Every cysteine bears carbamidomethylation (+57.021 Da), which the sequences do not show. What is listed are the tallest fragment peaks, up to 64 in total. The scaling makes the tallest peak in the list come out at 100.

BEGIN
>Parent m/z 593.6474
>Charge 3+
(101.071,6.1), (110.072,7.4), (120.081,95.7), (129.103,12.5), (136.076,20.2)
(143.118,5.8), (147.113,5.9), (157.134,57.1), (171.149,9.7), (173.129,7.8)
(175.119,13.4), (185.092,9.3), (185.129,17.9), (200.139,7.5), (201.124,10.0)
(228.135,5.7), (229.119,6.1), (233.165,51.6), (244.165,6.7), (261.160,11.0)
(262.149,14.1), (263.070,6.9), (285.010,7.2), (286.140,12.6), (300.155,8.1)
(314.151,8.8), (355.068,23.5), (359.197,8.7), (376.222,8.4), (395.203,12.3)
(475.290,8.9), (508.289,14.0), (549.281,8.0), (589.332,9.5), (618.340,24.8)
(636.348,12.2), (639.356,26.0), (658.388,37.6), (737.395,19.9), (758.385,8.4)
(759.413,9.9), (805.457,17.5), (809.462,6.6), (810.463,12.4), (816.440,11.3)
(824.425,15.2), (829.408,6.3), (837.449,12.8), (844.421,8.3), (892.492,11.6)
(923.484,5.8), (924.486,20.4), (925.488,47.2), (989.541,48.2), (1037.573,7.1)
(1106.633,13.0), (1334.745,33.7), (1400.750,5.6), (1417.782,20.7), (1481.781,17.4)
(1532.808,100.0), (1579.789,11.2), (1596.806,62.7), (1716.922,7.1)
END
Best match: KIEENNTLTFIVDSR - 90%
Chemical formula: C77H127N21O27
Calculated mass: 1777.9210 Da
Intensity explained: 15%
Bond coverage: 5 of 14
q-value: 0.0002
Source protein: Large ribosomal subunit protein uL23 (RPL23A, P41165)
Stretches of unproven order: K1-T7, T9-F10, I11-D13
Peaks accounted for: 120.081 -> imm F | 175.119 -> y(1) | 262.149 -> y(2) | 589.332 -> y(5) | 829.408 -> b(7) | 837.449 -> y(7) | 924.486 -> b(8)-H2O

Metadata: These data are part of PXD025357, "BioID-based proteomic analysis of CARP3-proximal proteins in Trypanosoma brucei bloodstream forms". Organism: Trypanosoma brucei. Conditions of this sample: material: cells; time: bloodstream form. The digestion used trypsin. Analysis was carried out on Q Exactive. These are deconvoluted peaks, so an ion of higher charge, the precursor included, can appear at its 1+ m/z.